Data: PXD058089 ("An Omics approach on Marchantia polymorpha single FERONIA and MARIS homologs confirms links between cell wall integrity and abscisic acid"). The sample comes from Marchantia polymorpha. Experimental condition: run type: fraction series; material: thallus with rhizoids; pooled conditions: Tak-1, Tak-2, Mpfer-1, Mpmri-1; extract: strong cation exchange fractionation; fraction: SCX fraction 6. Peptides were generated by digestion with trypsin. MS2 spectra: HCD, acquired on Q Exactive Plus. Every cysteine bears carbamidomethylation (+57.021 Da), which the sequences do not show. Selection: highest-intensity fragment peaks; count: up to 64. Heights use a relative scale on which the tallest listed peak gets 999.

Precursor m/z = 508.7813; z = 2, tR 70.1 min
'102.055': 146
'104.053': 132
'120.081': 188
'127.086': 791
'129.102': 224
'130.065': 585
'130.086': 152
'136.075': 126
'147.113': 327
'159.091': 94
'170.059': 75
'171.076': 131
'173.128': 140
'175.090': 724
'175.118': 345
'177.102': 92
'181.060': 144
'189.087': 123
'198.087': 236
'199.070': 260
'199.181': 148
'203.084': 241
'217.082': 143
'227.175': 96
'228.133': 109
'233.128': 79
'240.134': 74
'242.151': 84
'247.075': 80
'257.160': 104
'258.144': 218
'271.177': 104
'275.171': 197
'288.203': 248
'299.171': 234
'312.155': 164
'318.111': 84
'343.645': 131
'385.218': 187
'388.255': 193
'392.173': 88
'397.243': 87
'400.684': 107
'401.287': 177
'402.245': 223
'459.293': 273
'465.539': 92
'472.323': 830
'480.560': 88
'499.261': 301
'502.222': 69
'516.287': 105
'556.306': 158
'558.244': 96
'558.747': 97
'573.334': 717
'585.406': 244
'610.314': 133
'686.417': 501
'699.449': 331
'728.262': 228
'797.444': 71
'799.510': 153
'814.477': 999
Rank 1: AMDNIAILR, probability 0.99
Modified residues: none; Error: -0.4 ppm; Intensity explained: 34%; Bond coverage: 7 of 8; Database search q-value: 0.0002; Protein's organism: Marchantia polymorpha; Precursor neutral mass: 1015.548 Da; Order taken from the database: A1-M2
Fragment annotation: 175.118 y(1) +R, 288.203 y(2) +L, 401.287 y(3) +I, 472.323 y(4) +A, 585.406 y(5) +I, 699.449 y(6) +N, 814.477 y(7) +D, 203.084 b(2) +AM, 318.111 b(3) +D, 271.177 y(2)-NH3, 797.444 y(7)-NH3, 175.090 a(2), 299.171 internal-NIA, 104.053 M immonium
Likely also present: ESLLNALQK, 2+, precursor 508.29. Ions: 147.113 y(1), 217.082 b(2), 275.171 y(2), 388.255 y(3), 459.293 y(4), 573.334 y(5), 686.417 y(6)